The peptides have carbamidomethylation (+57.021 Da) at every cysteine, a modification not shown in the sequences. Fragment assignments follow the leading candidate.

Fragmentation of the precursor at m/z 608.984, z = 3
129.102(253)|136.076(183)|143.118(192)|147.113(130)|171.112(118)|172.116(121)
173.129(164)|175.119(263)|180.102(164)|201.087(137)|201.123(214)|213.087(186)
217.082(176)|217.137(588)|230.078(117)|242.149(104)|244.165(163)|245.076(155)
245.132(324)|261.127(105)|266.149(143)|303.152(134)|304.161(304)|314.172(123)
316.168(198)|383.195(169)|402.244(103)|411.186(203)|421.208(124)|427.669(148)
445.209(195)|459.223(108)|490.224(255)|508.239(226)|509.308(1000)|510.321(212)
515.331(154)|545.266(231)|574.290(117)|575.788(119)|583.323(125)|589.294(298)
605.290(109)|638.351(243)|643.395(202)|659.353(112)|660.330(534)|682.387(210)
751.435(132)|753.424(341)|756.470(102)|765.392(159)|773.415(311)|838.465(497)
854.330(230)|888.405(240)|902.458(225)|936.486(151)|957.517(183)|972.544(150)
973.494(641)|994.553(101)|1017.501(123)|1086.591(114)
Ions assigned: 509.308 y5+; 838.465 y8+; 490.224 b5-H2O+; 129.102 y1-H2O+; 638.351 y6+; 888.405 b9+; 508.239 b5+; 411.186 b4+; 213.087 b2+; 244.165 y2+; 266.149 internal PPA; 751.435 y7+; 147.113 y1+; 421.208 internal PPPE; 659.353 y13++; 605.290 b6+; 994.553 y10+
Putative peptide: PDPTPPPEGVSLEPPAPK, probability 99%
Mods: none | Elemental formula: C83H129N19O27 | Monoisotopic mass: 1823.9305 Da | Bond coverage: 12 of 17 | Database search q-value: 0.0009 | Peptide ends: one end was not made by the enzyme | Residues the ladder does not order: P1-D2, P3-T4, P7-E8, P14-A16

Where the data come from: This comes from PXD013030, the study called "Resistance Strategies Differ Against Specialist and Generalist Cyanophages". The proteins were cleaved with trypsin. Fragmentation by HCD; spectra measured on Q Exactive.